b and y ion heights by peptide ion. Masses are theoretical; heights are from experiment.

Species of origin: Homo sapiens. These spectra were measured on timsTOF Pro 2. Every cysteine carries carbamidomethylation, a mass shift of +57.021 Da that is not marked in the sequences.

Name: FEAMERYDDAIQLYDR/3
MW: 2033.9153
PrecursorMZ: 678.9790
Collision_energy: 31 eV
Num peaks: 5
566.293 62 y4
694.352 84 y5
714.349 93 y11++
844.391 74 y13++
879.909 100 y14++

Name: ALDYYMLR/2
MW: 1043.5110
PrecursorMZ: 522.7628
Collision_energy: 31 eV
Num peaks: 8
175.119 17 y1
300.155 24 b3
419.243 55 y3
463.219 7 b4
582.307 80 y4
745.370 98 y5
860.397 100 y6
973.481 20 y7

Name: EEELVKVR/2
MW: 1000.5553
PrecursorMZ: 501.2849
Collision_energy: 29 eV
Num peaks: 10
259.092 7 b2
274.187 34 y2
388.135 27 b3
402.282 100 y3
501.219 12 b4
501.351 51 y4
614.435 44 y5
743.477 39 y6
827.451 11 b7
872.520 10 y7

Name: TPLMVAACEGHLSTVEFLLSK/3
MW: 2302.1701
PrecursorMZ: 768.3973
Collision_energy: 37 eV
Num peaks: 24
312.192 87 b3
347.229 29 y3
443.232 28 b4
460.313 51 y4
542.301 69 b5
607.381 29 y5
613.338 13 b6
637.361 28 y11++
640.810 29 b12++
665.872 100 y12++
730.393 26 y13++
736.424 35 y6
810.409 35 y14++
845.927 41 y15++
848.905 29 b16++
881.446 67 y16++
922.440 14 b17++
930.980 64 y17++
978.982 73 b18++
996.500 60 y18++
1023.572 15 y9
1053.042 95 y19++
1101.568 81 y20++
1330.737 13 y12

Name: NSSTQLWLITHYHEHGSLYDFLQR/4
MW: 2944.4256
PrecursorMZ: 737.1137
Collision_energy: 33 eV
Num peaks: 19
416.262 69 y3
518.221 56 b5
563.330 64 y4
618.312 44 y10++
631.305 31 b6
678.357 13 y5
832.894 60 y13++
841.420 40 y6
901.424 55 y14++
951.948 31 y15++
952.956 69 b16++
1008.490 15 y16++
1065.032 27 y17++
1098.558 56 y9
1158.071 100 y18++
1214.614 29 y19++
1278.643 13 y20++
1364.659 31 y11
1501.718 16 y12

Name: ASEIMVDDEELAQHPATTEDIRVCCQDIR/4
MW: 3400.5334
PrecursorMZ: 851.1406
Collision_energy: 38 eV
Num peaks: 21
288.119 100 b3
288.203 26 y2
401.203 95 b4
532.244 61 b5
610.305 80 y9++
631.312 12 b6
667.819 12 y10++
691.319 35 y5
833.375 52 b15++
868.893 44 b16++
917.433 82 y15++
919.417 24 b17++
950.418 29 y7
985.962 80 y16++
1049.991 38 y17++
1085.510 62 y18++
1106.519 37 y8
1142.052 43 y19++
1219.603 40 y9
1386.122 50 y23++
1501.176 18 y25++

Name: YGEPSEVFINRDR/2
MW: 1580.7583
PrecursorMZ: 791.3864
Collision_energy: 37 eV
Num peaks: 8
350.135 86 b3
534.219 100 b5
663.262 81 b6
673.374 21 y5
1136.526 17 b10
1232.638 38 y10
1292.627 34 b11
1407.654 19 b12

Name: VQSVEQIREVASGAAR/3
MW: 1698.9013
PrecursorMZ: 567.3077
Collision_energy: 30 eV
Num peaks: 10
458.752 30 y9++
461.247 33 y5
631.352 22 y7
643.844 95 y12++
671.336 11 b6
693.378 58 y13++
727.884 35 b14++
736.894 68 y14++
800.924 100 y15++
916.496 21 y9

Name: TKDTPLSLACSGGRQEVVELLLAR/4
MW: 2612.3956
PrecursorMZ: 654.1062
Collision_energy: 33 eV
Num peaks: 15
359.240 17 y3
446.225 71 b4
472.324 62 y4
544.276 52 b10++
585.408 42 y5
714.451 39 y6
720.420 100 y13++
722.864 44 b14++
743.393 15 b7
763.936 38 y14++
813.519 38 y7
843.951 47 y15++
856.477 17 b8
879.470 55 y16++
950.483 42 b18++

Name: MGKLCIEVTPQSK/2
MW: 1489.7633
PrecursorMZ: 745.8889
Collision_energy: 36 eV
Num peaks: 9
430.248 79 b4
459.256 77 y4
560.304 40 y5
590.279 15 b5
659.372 48 y6
703.363 64 b6
788.415 14 y7
1061.530 100 y9
1174.614 60 y10

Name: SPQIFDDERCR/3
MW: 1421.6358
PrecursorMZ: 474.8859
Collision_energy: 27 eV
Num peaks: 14
310.650 87 y4++
313.151 28 b3
335.150 31 y2
368.164 72 y5++
425.677 54 y6++
499.211 100 y7++
555.753 45 y8++
619.783 33 y9++
620.293 23 y4
624.769 14 b10++
668.309 37 y10++
688.330 7 b6
735.320 13 y5
997.416 14 y7

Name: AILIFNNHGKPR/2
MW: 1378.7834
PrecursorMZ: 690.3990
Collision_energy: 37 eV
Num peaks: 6
298.213 38 b3
457.288 82 y4
708.390 100 y6
969.501 62 y8
980.531 78 b9
1082.585 17 y9